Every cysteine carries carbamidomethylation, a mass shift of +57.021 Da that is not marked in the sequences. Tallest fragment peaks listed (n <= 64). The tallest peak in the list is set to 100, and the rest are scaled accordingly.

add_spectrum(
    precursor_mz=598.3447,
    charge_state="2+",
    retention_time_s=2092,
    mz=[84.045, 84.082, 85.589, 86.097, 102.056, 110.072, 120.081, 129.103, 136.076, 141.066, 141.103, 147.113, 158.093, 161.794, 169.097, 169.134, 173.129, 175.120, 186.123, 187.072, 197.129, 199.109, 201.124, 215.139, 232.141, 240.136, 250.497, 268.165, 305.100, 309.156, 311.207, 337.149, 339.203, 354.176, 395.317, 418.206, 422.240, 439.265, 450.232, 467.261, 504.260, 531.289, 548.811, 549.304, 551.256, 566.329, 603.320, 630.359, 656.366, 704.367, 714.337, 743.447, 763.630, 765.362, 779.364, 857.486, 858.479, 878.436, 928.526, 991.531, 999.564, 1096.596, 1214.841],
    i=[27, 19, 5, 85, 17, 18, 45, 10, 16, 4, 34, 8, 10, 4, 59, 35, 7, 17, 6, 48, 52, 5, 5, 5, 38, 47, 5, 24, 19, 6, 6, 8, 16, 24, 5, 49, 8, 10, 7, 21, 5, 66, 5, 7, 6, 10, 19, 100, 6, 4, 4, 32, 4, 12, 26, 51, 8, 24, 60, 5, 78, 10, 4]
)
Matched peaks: 175.120 y1 +R | 232.141 y2 +G | 418.206 y4 +GE | 531.289 y5 +L | 630.359 y6 +V | 743.447 y7 +L | 857.486 y8 +N | 928.526 y9 +A | 999.564 y10 +A | 548.811 y11(2+) +P | 197.129 b2 +VP | 268.165 b3 +A | 339.203 b4 +A | 566.329 b6 +NL | 158.093 y1-NH3 | 549.304 b6-NH3 | 169.134 a2 | 311.207 a4 | 141.103 int(PA-CO) | 169.097 int(PA) | 187.072 int(GE) | 240.136 int(PAA) | 354.176 int(PAAN) | 467.261 int(PAANL) | 84.045 imm(E-H2O) | 86.097 imm(L/I) | 102.056 imm(E)
Best match: VPAANLVLGEGR
ID confidence: near certain
Also possible: -
Molecular formula: C52H90N16O16
Intensity explained: 74%
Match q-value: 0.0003
Protein: Uncharacterized protein (SMACR_07559, A0A8S8ZYA4)
Protein positions: 248-259
Taxon: Sordaria macrospora
Precursor neutral mass: 1194.675 Da
Order not fixed by the main ion series: G9-E10

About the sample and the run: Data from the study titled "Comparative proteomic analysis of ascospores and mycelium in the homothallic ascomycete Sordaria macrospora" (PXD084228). The sample was obtained from Sordaria macrospora. Sample conditions: genotype: wild type; medium: SWG medium. The protease here was trypsin. The fragmentation method was HCD, and the measurements were made on Q Exactive HF.